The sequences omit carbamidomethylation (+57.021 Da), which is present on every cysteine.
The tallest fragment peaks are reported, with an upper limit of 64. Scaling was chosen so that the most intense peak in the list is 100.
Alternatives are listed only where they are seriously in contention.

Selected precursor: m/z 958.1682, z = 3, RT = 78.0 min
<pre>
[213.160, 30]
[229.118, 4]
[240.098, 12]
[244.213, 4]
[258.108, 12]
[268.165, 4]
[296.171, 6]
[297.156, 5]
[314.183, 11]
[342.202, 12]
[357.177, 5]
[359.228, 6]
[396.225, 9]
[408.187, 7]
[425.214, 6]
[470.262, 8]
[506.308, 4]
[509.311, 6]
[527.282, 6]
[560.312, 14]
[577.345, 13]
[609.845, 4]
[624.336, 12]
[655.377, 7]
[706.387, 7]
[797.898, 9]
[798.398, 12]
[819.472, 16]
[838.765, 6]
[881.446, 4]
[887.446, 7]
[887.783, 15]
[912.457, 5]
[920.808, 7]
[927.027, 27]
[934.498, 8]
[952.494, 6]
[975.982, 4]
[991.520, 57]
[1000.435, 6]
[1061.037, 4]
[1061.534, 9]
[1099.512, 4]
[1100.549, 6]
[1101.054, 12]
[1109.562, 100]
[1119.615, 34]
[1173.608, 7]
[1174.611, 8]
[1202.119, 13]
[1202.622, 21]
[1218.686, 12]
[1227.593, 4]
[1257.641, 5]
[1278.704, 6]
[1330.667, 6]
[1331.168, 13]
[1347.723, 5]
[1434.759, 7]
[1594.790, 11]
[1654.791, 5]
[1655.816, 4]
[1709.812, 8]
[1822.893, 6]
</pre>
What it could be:
1. LVEQGKPGLQLDCSEVKGDLEAFLAR | 99%
PTMs: only the fixed ones; Elemental formula: C125H206N34O41S; Monoisotopic mass: 2871.4800 Da; Precursor error: +0.9 ppm; Intensity explained: 84%; Cleavages seen: 21 of 25; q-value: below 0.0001; From protein: pyruvate dehydrogenase (NADP(+)) (EHI_051060, C4LTX6)
Marked peaks:
<pre>
[213.160, 30] (b2)
[229.118, 4] (VE internal)
[240.098, 12] (EQ-18 internal)
[244.213, 4] (?)
[258.108, 12] (EQ internal)
[268.165, 4] (PGL internal)
[296.171, 6] (?)
[297.156, 5] (?)
[314.183, 11] (QGK internal)
[342.202, 12] (b3)
[357.177, 5] (VEQ internal)
[359.228, 6] (?)
[396.225, 9] (b8-18^2)
[408.187, 7] (?)
[425.214, 6] (?)
[470.262, 8] (b4)
[506.308, 4] (y4)
[509.311, 6] (PGLQL internal)
[527.282, 6] (b5)
[560.312, 14] (y10^2)
[577.345, 13] (y5)
[609.845, 4] (y11^2)
[624.336, 12] (PGLQLD internal)
[655.377, 7] (b6)
[706.387, 7] (y6)
[797.898, 9] (y14^2)
[798.398, 12] (y14^2 M+1)
[819.472, 16] (y7)
[838.765, 6] (?)
[881.446, 4] (?)
[887.446, 7] (y24^3)
[887.783, 15] (y24^3 M+1)
[912.457, 5] (?)
[920.808, 7] (?)
[927.027, 27] (?)
[934.498, 8] (y8)
[952.494, 6] (prec-17^3)
[975.982, 4] (y17^2)
[991.520, 57] (y9)
[1000.435, 6] (?)
[1061.037, 4] (y19^2)
[1061.534, 9] (y19^2 M+1)
[1099.512, 4] (?)
[1100.549, 6] (y20-18^2)
[1101.054, 12] (y20-17^2)
[1109.562, 100] (y20^2)
[1119.615, 34] (y10)
[1173.608, 7] (y21^2)
[1174.611, 8] (?)
[1202.119, 13] (y22^2)
[1202.622, 21] (y22^2 M+1)
[1218.686, 12] (y11)
[1227.593, 4] (?)
[1257.641, 5] (b23^2)
[1278.704, 6] (b12)
[1330.667, 6] (y24^2)
[1331.168, 13] (y24^2 M+1)
[1347.723, 5] (y12)
[1434.759, 7] (y13)
[1594.790, 11] (y14)
[1654.791, 5] (?)
[1655.816, 4] (?)
[1709.812, 8] (y15)
[1822.893, 6] (y16)
</pre>

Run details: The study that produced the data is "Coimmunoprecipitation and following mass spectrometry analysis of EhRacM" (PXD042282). This one is from Entamoeba histolytica HM-1:IMSS. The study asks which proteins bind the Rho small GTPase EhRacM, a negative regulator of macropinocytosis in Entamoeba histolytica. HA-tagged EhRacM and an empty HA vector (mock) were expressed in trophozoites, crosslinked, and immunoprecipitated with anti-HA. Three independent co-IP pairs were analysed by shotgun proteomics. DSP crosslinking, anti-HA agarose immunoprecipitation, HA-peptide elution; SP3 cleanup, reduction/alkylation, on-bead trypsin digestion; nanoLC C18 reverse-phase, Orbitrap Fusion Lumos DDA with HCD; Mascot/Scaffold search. The sample: strain: HM-1:IMSS; material: trophozoites; genotype: HA-EhRacM overexpression; treatment: DSP crosslinking; medium: BIS medium; extract: anti-HA co-immunoprecipitation eluate. Proteolysis was carried out with trypsin. Spectra were acquired on Orbitrap Fusion Lumos.